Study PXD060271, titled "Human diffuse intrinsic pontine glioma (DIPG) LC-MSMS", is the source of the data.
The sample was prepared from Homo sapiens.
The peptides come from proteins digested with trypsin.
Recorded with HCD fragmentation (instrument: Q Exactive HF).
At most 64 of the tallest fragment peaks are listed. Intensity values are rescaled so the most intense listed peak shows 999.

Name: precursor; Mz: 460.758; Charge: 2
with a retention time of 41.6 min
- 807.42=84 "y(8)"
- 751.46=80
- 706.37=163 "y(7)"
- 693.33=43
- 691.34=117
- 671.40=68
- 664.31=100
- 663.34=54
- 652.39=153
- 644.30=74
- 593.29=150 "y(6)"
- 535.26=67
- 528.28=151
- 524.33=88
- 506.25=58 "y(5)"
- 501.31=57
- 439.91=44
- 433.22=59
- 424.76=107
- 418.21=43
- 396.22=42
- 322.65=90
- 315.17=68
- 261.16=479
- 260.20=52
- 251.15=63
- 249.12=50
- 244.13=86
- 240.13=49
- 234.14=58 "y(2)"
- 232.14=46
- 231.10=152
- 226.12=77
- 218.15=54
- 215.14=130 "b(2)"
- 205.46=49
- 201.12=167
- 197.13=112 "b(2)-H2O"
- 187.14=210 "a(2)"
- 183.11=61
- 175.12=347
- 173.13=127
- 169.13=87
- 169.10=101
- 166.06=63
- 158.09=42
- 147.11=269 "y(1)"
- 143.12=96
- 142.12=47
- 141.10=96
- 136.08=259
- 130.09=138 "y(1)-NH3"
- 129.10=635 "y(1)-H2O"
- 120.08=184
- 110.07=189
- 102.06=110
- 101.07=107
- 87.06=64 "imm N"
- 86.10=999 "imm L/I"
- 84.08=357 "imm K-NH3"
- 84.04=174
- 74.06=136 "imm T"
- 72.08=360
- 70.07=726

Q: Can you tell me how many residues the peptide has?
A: 9 amino acid residues.

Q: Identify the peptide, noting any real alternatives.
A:
#1 ITLSGTNSK: 0.99

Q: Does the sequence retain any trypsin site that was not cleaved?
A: No site was missed.